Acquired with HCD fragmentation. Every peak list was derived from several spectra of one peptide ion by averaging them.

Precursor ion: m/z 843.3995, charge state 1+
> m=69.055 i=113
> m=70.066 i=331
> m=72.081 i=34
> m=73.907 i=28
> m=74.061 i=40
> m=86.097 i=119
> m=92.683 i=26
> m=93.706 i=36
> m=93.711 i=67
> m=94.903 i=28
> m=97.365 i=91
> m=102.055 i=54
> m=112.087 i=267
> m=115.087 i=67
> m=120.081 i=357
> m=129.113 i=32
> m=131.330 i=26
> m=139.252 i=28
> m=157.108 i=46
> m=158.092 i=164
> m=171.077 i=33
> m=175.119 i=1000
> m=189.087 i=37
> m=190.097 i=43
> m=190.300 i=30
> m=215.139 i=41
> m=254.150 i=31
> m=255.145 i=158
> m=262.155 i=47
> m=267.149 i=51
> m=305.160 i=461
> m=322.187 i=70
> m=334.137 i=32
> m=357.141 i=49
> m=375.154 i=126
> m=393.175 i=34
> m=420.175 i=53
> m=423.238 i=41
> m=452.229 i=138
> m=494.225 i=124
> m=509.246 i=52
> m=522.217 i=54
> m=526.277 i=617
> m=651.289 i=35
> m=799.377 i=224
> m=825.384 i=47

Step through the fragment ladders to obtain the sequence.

With m/z 843.3995 and charge 1+, the precursor has a neutral mass of 842.392 Da.

y-ion ladder, read starting at the C-terminus, from H2O plus a proton (19.018):
y1 175.119: +156.101 = R
y2 322.187: +147.068 = F
y4 526.277: +204.090 = tentatively F + G, order unknown
Between the last y ion and the whole peptide (MH+): 317.12 = tentatively M + W, order unknown

b ions in order from the N-terminus, measured from a proton (1.007):
b2 189.087: +188.080 = tentatively G + M, or S + T, order unknown
b 375.154: +186.067 = tentatively W, or A + D, or E + G, order unknown
b 522.217: +147.063 = F
Subtract the last b ion from the whole peptide (MH+, less water): 303.17 = tentatively F + R, order unknown

The complement of y 526.277 lies 129.04 from b 189.087: E
The complement of y 526.277 lies 57.02 from b 375.154: G

Reading, N- to C-terminus: [188.080 Da]EGFFR (unresolved stretches are given as masses).

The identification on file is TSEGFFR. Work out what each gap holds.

188.080: TS, 188.080 by calculation
Whole peptide: calculated 842.392 Da, measured 842.392.

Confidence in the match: very strong
Fragment assignments: 74.061 -> a1, 102.055 -> imm(E), 112.087 -> imm(R-NH3), 120.081 -> imm(F), 129.113 -> imm(R), 157.108 -> y1-H2O, 175.119 -> y1, 189.087 -> b2, 322.187 -> y2, 334.137 -> internal-EGF, 357.141 -> b4-H2O, 375.154 -> b4, 494.225 -> a5, 509.246 -> y4-NH3, 522.217 -> b5, 526.277 -> y4, 825.384 -> prec-H2O